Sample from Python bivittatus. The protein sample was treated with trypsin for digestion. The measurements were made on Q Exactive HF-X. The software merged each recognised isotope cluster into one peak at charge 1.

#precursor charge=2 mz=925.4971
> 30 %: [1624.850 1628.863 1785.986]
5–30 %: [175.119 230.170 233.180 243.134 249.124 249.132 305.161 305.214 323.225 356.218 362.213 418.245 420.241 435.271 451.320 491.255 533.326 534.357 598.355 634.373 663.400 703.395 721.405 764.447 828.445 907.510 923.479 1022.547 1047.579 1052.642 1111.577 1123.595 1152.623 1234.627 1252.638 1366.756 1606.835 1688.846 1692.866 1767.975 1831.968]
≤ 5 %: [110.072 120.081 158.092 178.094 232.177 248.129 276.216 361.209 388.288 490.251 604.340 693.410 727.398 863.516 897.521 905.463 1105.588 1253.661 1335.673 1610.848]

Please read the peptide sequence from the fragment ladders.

The precursor appears at m/z 925.4971 with charge 2+; its neutral mass is 1848.980 Da.

From a start of water plus a proton (19.018), the y ions read from the C-terminal end:
y1 451.320: +432.302 = K(+304.21)
y2 598.355: +147.035 = M(+15.99)
y3 727.398: +129.043 = E
y4 828.445: +101.047 = T
The last y ion falls 1021.54 short of MH+, which corresponds to an open gap

b ions, from the N-terminus, starting at a proton (1.007):
b1 420.241: +419.234 = D with the terminal +304.21
b2 533.326: +113.085 = L/I
b3 634.373: +101.047 = T
b4 721.405: +87.032 = S
b 923.479: +202.074 = possibly A + M, or D + S
b 1022.547: +99.068 = V
b 1123.595: +101.048 = T
b 1252.638: +129.043 = E
The last b ion falls 579.34 short of MH+ minus water, which corresponds to possibly K(+304.21) + M(+15.99)

Together the steps give [TMTpro]-DLTS<gap 202.074>VTEM[Oxidation]K[TMTpro], with each open stretch written as its mass. Mass does not tell L from I, so L stands for either.

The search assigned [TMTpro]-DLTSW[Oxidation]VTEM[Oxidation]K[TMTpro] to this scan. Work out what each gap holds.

The gap of 202.074 is W[Oxidation], calculated 202.074.
Total: 1848.979 Da calculated, 1848.980 Da from the precursor.

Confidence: 90%
Annotation: 451.320 [y1]; 598.355 [y2]; 727.398 [y3]; 828.445 [y4]; 420.241 [b1]; 533.326 [b2]; 634.373 [b3]; 721.405 [b4]; 923.479 [b5]; 1022.547 [b6]; 1123.595 [b7]; 1252.638 [b8]; 534.357 [y2-CH4SO]; 663.400 [y3-CH4SO]; 764.447 [y4-CH4SO]; 863.516 [y5-CH4SO]; 1111.577 [y6-H2O]; 1152.623 [y7-CH4SO]; 1253.661 [y8-CH4SO]; 1366.756 [y9-CH4SO]; 703.395 [b4-H2O]; 905.463 [b5-H2O]; 1105.588 [b7-H2O]; 1234.627 [b8-H2O]; 1335.673 [b9-CH4SO]; 693.410 [a4]; 305.214 [intact tag]